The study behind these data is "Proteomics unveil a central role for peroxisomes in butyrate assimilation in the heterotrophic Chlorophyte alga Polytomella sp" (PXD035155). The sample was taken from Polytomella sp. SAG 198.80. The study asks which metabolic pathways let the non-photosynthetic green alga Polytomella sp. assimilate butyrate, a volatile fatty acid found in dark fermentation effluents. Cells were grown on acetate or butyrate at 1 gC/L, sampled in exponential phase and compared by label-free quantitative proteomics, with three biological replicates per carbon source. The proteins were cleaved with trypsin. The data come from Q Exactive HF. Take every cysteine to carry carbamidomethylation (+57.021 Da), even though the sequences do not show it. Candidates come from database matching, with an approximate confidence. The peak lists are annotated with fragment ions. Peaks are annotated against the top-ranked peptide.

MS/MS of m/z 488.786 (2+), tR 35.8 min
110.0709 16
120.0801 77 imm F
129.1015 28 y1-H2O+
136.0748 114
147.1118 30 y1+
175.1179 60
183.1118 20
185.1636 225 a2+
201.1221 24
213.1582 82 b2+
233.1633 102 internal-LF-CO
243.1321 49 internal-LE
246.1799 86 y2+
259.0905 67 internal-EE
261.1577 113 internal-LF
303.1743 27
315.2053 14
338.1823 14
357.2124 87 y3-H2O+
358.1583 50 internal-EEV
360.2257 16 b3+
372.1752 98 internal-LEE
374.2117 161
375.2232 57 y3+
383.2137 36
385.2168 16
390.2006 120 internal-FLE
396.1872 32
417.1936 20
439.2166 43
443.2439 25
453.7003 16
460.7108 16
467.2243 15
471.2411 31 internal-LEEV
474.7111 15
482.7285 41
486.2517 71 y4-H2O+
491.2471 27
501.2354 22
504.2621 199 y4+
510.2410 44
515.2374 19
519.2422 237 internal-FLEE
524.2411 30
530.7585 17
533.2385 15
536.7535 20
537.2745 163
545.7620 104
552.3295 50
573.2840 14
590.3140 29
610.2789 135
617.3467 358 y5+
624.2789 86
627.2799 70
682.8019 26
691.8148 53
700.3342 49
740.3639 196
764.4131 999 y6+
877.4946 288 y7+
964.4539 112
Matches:
#1 VLFLEEVK: firm, 99%
Mods: none
Chemical formula: C47H77N9O13
Explained intensity: 63%
Bonds covered: 7 of 7
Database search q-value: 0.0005
Precursor neutral mass: 975.557 Da
Residues the ladder does not order: none